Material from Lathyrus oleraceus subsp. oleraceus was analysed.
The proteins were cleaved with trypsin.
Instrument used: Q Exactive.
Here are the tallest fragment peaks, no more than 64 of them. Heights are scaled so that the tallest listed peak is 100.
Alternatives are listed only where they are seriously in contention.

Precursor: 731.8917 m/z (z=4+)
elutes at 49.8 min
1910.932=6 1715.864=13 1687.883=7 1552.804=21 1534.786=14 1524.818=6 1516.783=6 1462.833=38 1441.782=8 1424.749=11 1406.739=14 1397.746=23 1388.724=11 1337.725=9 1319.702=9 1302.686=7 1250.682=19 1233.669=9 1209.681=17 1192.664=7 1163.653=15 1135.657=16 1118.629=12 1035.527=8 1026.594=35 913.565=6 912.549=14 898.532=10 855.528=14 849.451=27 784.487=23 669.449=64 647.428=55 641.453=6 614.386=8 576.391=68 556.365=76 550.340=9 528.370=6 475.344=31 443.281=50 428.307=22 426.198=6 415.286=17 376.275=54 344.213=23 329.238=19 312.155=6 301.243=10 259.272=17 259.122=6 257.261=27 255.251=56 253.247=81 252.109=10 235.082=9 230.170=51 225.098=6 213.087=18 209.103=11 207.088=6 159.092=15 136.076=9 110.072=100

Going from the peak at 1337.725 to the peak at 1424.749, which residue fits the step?
The separation is 87.024, consistent with serine (S) at residue mass 87.032.

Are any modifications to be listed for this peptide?
Yes. Present: a TMT 6/10/11-plex tag on the N-terminus and a TMT 6/10/11-plex tag on K22.

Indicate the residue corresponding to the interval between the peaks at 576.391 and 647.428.
That is a gap of 71.037, so it matches alanine (A) (residue mass 71.037).

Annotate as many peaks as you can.
- 376.275: y(1) +K[TMT6plex]
- 475.344: y(2) +V
- 576.391: y(3) +T
- 647.428: y(4) +A
- 784.487: y(5) +H
- 898.532: y(6) +N
- 1209.681: y(9) +PDV
- 344.213: b(1) +[TMT6plex]-N
- 443.281: b(2) +V
- 556.365: b(3) +I
- 669.449: b(4) +I
- 855.528: b(5) +W
- 912.549: b(6) +G
- 1026.594: b(7) +N
- 1163.653: b(8) +H
- 1250.682: b(9) +S
- 1337.725: b(10) +S
- 1424.749: b(11) +S
- 1552.804: b(12) +Q
- 1715.864: b(13) +Y
- 1319.702: b(10)-H2O
- 1406.739: b(11)-H2O
- 1534.786: b(12)-H2O
- 1910.932: b(15)-NH3
- 415.286: a(2)
- 528.370: a(3)
- 641.453: a(4)
- 1135.657: a(8)
- 1524.818: a(12)
- 1687.883: a(13)
- 207.088: int(HS-H2O)
- 209.103: int(HA)
- 213.087: int(PD)
- 225.098: int(HS)
- 252.109: int(NH)
- 312.155: int(PDV)
- 426.198: int(PDVN)
- 110.072: immonium H
- 136.076: immonium Y
- 159.092: immonium W
- 230.170: intact tag

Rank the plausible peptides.
[TMT6plex]-NVIIWGNHSSSQYPDVNHATVK[TMT6plex]
Confidence: high
Next best: nothing close

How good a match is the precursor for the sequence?
Calculated m/z 731.8909 implies an error of +1.0 ppm.